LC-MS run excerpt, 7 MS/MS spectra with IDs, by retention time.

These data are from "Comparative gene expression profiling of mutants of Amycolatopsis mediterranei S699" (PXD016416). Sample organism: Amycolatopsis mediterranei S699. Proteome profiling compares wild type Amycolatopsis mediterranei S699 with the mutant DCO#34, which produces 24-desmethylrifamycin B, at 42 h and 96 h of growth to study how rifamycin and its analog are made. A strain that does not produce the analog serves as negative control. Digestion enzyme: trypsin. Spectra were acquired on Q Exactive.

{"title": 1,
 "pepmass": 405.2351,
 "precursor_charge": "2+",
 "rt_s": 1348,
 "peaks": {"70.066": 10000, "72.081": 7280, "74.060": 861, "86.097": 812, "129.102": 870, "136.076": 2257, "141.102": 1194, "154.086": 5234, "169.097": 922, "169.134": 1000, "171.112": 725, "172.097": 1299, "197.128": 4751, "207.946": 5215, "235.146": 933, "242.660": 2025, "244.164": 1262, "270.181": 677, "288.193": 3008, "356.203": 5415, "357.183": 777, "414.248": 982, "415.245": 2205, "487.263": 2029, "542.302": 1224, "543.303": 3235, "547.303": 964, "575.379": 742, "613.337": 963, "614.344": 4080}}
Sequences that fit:
1) VPAGAPAAR (prob. 0.90)
Chemical formula: C35H60N12O10
Matched intensity: 36%
Residues the ladder does not order: V1-P2, G4-A5, P6-R9
Marked peaks: immonium P (70.07) | immonium V (72.08) | b2 (197.13) | y6 (542.30) | a2 (169.13) | y4 (414.25) | y7 (613.34)

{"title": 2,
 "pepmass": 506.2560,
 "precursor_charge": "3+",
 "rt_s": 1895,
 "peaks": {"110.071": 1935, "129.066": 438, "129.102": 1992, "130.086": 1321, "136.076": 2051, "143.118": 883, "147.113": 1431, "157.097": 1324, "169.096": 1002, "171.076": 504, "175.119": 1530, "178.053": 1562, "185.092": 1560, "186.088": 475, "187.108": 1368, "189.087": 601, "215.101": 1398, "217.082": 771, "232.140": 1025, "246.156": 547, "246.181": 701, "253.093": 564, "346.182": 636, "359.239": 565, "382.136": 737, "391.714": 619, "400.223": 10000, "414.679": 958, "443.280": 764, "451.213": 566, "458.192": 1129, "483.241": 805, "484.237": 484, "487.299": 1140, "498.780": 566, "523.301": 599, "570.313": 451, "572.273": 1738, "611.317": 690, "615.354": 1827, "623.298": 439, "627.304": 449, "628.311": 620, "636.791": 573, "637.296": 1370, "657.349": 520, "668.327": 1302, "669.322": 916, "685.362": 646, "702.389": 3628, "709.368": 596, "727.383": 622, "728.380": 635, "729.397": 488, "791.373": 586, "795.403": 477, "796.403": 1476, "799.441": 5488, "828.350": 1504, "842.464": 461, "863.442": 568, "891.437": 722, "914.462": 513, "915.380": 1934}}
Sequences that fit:
1) LRNANSAYHDEVK (prob. 0.90)
Chemical formula: C64H101N21O22
Matched intensity: 15%
Residues the ladder does not order: L1-A7, H9-E11
Marked peaks: immonium Y (136.08) | y1-H2O (129.10) | immonium H (110.07) | y1 (147.11) | y1-NH3 (130.09) | y2 (246.18) | b7 (727.38) | b7-H2O (709.37) | y5 (627.30)

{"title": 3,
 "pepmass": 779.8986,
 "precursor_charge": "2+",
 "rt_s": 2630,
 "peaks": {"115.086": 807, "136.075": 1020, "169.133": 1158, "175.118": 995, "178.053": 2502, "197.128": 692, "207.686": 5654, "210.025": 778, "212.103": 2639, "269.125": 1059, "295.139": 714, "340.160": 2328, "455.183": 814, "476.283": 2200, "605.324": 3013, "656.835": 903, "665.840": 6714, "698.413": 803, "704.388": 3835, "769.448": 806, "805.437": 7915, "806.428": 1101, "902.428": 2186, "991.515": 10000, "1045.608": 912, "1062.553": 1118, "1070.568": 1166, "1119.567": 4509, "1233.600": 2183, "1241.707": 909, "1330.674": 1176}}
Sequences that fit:
1) IDPNGAWTVETSIR (prob. 0.99)
Chemical formula: C68H107N19O23
Matched intensity: 70%
Residues the ladder does not order: I1-D2, T11-I13
Marked peaks: y8 (991.52) | y7 (805.44) | y12 2+ (665.84) | y10 (1119.57) | y6 (704.39) | y5 (605.32) | int PN (212.10) | int PNGA (340.16) | y4 (476.28) | y11 (1233.60) | y12 (1330.67) | y9 (1062.55) | int PNG (269.13) | y1 (175.12) | y12-H2O 2+ (656.84)

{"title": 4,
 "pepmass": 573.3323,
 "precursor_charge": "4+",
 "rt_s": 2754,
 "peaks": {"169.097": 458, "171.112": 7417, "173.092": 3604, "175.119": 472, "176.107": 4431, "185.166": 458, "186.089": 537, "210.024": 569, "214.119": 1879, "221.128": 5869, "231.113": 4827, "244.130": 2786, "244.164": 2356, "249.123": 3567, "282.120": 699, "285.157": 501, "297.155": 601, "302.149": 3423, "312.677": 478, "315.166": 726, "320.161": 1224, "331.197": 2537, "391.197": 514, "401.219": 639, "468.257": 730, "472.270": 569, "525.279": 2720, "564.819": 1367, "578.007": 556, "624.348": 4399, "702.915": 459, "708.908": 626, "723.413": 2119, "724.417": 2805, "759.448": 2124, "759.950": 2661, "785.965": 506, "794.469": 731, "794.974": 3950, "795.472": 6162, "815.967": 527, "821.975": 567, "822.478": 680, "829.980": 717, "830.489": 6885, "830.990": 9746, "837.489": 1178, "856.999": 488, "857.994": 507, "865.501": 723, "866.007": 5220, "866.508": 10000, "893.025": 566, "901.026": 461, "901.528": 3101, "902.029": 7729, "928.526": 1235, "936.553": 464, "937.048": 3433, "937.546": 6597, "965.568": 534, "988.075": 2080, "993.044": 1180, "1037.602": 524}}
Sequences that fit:
1) AVFTAAAAAIRPGGSLLVVGHSPK (prob. 0.99)
Chemical formula: C104H172N30O28
Matched intensity: 19%
Residues the ladder does not order: A1-V2, F3-T4, A9-L17, P23-K24
Marked peaks: b2 (171.11) | y6 (624.35) | y5 (525.28) | y3 (331.20) | y2 (244.16) | y7 (723.41) | y16 2+ (794.47) | y4 (468.26) | y18 2+ (865.50) | y17 2+ (829.98) | b4-H2O (401.22) | y16-NH3 2+ (785.97) | y18-NH3 2+ (857.00) | y6 2+ (312.68) | y20 2+ (936.55) | y19 2+ (901.03)

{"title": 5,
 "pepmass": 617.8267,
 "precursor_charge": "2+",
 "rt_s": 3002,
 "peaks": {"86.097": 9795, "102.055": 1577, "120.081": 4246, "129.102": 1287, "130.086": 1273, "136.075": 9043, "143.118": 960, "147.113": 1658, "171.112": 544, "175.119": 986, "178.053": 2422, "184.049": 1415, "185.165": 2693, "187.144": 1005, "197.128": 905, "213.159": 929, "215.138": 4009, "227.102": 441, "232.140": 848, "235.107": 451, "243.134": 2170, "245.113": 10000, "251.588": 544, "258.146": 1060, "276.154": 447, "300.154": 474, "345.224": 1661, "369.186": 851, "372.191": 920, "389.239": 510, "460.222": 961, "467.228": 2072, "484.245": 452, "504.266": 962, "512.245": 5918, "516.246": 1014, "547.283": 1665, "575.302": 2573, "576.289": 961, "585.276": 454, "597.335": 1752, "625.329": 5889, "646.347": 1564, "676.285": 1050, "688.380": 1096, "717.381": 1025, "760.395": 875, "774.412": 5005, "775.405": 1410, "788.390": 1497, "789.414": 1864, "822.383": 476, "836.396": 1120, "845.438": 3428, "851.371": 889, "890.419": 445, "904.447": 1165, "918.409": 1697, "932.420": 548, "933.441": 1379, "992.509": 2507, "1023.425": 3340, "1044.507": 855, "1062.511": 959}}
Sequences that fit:
1) EIFAGAVSDGLR (prob. 0.99)
Chemical formula: C54H87N15O18
Matched intensity: 35%
Residues the ladder does not order: E1-I2, G10-L11
Marked peaks: immonium L/I (86.10) | y8 (774.41) | immonium F (120.08) | a2 (215.14) | y9 (845.44) | y10 (992.51) | b2 (243.13) | y5 (547.28) | y3 (345.22) | a1 (102.06) | y6 (646.35) | b8 (775.41) | int AVS (258.15) | y7 (717.38) | y1 (175.12) | b3-H2O (372.19) | b9 (890.42)

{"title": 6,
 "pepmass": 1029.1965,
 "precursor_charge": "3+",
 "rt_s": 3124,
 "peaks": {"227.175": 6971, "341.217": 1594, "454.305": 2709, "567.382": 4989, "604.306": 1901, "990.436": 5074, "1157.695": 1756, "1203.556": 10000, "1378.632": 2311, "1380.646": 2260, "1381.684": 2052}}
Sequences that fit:
1) LLVAGLIPHGADWHQVSSTLGVDDVSENR (prob. 0.90)
Chemical formula: C135H213N39O44
Matched intensity: 91%
Residues the ladder does not order: A4-G5, P8-V16, S17-L20, G21-D24, V25-R29
Marked peaks: y22 2+ (1203.56) | b2 (227.18) | y9 (990.44) | b6 (567.38) | b5 (454.31) | y13 (1378.63) | y26 2+ (1380.65) | y5 (604.31) | int LVAG (341.22)

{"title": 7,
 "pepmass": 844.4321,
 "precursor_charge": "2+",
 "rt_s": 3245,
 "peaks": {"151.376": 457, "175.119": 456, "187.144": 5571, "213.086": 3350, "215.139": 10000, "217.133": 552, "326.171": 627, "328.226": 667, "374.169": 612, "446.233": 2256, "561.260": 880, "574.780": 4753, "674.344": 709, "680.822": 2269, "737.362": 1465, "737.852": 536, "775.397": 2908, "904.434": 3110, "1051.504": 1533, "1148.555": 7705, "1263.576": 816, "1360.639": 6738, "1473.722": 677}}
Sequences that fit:
1) TLLPDPFETLDAAER (prob. 0.99)
Chemical formula: C75H118N18O26
Matched intensity: 97%
Residues the ladder does not order: T1-L2, A12-E14
Marked peaks: b2 (215.14) | y10 (1148.56) | y12 (1360.64) | a2 (187.14) | y10 2+ (574.78) | int PD (213.09) | y8 (904.43) | y7 (775.40) | y12 2+ (680.82) | y4 (446.23) | y9 (1051.50) | y13 2+ (737.36) | y5 (561.26) | y11 (1263.58) | y6 (674.34) | y13 (1473.72) | b3 (328.23) | int LPD (326.17) | int PFE (374.17) | y1 (175.12)